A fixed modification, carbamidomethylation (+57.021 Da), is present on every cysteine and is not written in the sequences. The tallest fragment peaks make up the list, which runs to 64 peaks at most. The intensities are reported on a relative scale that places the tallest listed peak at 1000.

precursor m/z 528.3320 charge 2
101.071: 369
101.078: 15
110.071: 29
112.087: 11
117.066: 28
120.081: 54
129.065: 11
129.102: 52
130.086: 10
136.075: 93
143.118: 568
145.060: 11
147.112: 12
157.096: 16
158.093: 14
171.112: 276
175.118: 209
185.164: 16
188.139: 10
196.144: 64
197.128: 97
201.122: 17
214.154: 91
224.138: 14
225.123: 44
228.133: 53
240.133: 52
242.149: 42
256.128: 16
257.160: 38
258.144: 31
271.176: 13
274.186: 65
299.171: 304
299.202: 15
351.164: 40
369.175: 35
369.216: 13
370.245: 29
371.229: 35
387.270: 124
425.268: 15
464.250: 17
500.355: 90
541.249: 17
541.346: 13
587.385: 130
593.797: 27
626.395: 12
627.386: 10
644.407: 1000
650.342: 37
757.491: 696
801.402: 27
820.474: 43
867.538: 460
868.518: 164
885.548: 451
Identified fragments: {"175.118": "y1", "274.186": "y2", "387.270": "y3", "500.355": "y4", "587.385": "y5", "644.407": "y6", "757.491": "y7", "885.548": "y8", "171.112": "b2", "299.171": "b3", "158.093": "y1-17", "257.160": "y2-17", "370.245": "y3-17", "626.395": "y6-18", "627.386": "y6-17", "867.538": "y8-18", "868.518": "y8-17", "143.118": "a2", "271.176": "a3", "117.066": "GS-28 internal", "145.060": "GS internal", "201.122": "SL internal", "214.154": "QL-28 internal", "228.133": "VQ internal", "240.133": "LGS-18 internal", "242.149": "QL internal", "258.144": "LGS internal", "371.229": "LGSL internal", "101.071": "immonium Q", "112.087": "immonium R-17"}
Candidates, best first: {"AVQLGSLLVR": "secure"}
Molecular formula: C47H86N14O13 | Monoisotopic mass: 1054.6499 Da | Bond coverage: 8 of 9 | Protein match: Constitutive coactivator of peroxisome proliferator-activated receptor gamma (FAM120B, Q96EK7) | Taxon: Homo sapiens | Residues the ladder does not order: A1-V2

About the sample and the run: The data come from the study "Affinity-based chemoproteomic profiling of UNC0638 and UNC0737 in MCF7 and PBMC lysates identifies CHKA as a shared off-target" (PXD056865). Sample origin: Homo sapiens. The sample: strain: peripheral blood mononuclear cells; material: whole cell lysate; extract: affinity pull-down on immobilised UNC0965 (biotinylated UNC0638). Protein cleavage by trypsin. The spectra were recorded on Q Exactive. Fragment peaks have been charge-reduced to 1+ wherever their charge could be determined.